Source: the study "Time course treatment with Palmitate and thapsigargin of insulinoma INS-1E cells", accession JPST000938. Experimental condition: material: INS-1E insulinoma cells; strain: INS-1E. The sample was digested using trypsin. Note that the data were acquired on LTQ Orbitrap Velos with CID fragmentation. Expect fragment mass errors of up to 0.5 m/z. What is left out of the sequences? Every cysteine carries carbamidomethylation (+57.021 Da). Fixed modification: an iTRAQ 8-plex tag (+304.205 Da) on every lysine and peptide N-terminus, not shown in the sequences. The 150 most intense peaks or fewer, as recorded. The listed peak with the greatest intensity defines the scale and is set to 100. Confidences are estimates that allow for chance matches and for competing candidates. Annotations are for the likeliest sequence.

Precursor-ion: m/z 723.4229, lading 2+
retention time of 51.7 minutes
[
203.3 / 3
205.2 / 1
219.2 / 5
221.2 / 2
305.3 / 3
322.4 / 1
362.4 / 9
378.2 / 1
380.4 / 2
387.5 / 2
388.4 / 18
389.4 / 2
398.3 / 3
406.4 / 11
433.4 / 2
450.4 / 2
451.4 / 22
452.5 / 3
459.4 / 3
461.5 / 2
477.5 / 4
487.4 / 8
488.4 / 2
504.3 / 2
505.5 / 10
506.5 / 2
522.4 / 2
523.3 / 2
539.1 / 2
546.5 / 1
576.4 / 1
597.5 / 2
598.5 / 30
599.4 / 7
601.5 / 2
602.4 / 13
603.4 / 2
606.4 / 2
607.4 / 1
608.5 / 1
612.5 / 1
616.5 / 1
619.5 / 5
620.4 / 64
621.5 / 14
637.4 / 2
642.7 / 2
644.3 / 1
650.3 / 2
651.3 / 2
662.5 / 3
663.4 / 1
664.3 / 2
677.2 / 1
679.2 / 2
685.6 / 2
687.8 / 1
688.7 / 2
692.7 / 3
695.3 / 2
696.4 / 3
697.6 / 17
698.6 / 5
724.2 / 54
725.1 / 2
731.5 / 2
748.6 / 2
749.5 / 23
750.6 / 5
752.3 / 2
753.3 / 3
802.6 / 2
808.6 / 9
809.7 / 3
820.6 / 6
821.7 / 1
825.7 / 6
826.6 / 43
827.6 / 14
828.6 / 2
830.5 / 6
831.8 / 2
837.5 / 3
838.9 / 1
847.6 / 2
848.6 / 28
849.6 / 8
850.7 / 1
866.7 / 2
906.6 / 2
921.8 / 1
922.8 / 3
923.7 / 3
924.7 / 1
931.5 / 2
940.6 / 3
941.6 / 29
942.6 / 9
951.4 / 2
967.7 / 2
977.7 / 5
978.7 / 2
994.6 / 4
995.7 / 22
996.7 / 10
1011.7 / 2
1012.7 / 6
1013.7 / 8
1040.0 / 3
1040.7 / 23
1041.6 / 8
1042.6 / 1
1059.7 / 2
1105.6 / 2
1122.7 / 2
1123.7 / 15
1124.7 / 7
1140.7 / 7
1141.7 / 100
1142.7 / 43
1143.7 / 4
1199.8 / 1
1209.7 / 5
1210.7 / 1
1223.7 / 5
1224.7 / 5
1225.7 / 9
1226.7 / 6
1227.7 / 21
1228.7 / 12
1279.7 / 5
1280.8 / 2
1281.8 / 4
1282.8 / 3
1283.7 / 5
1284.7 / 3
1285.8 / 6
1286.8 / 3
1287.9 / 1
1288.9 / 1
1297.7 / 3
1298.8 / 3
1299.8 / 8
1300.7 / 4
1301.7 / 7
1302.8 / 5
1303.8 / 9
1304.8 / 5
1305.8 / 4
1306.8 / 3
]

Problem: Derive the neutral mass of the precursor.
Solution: The value is 1444.831 Da, the product of (m/z − 1.00728) and 2.

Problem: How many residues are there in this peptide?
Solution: It contains 7 residues.

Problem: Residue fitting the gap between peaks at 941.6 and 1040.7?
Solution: The difference is 99.1, which corresponds to valine (V), residue mass 99.1.

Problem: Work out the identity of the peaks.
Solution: b_3 620.4, y_4 826.6, y_2 598.5, y_5 941.6, b_5 848.6, y_6 1040.7, b_4 749.5, b_6 995.7, y_1 451.4, y_3 697.6, b_3 isotope 621.5, y_4 isotope 827.6, b_3-H2O 602.4, b_1 406.4, b_6 isotope 996.7, b_2 505.5, y_4-H2O 808.6, y_5 isotope 942.6, b_2-H2O 487.4, y_6 isotope 1041.6, b_5 isotope 849.6, y_2 isotope 599.4, b_5-H2O 830.5, a_5 820.6, b_4 isotope 750.6, b_6-H2O 977.7, y_3 isotope 698.6, a_2 477.5, y_5-H2O 923.7, y_4-H2O isotope 809.7, y_1 isotope 452.5, b_4-H2O 731.5, b_3-H2O isotope 603.4, b_6-H2O isotope 978.7, b_2-H2O isotope 488.4, b_2 isotope 506.5, y_5-H2O isotope 924.7

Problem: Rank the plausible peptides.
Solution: TVDEVFK
Conf.: 0.99

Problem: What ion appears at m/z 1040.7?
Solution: m/z 1040.7: y_6, the last 6 residues (VDEVFK), charge 1+.

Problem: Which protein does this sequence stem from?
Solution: Phosphoinositide phospholipase C (Plcl2, F1M324, Rattus norvegicus), residues 916 to 922.

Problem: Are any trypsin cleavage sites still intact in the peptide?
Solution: Zero missed sites.

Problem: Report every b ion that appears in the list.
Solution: b1, b2, b3, b4, b5 and b6.